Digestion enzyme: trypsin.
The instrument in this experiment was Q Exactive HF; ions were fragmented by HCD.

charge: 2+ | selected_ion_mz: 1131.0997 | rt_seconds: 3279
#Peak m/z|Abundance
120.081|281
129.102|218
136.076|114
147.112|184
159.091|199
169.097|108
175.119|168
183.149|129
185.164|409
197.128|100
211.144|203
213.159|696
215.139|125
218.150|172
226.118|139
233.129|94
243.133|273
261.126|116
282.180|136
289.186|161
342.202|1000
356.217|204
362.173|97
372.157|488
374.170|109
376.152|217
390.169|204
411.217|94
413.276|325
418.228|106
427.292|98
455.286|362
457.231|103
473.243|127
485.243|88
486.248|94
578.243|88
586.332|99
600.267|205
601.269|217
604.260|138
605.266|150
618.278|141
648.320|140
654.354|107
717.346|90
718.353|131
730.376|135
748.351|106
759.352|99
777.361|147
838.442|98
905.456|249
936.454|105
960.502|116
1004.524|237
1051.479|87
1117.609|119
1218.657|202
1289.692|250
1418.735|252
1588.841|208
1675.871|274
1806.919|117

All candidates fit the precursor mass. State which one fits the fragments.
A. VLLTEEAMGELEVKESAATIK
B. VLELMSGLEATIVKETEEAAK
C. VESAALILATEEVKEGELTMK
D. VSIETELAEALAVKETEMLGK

B, peptide VLELMSGLEATIVKETEEAAK.

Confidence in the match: almost certain
Peak annotations:
mz,ion
342.202,b3
213.159,b2
185.164,a2
455.286,b4
1675.871,y16
243.133,internal-LE
1418.735,y13
1289.692,y12
905.456,y8
1004.524,y9
129.102,y1-18
1588.841,y15
356.217,internal-LEL
1218.657,y11
147.112,y1
218.150,y2
289.186,y3
777.361,y7
648.320,y6
730.376,b7
215.139,internal-TI
1117.609,y10
1806.919,y17
960.502,y18(2+)
418.228,y4
197.128,internal-TI-18
759.352,y7-18
586.332,b5
427.292,a4
838.442,y16(2+)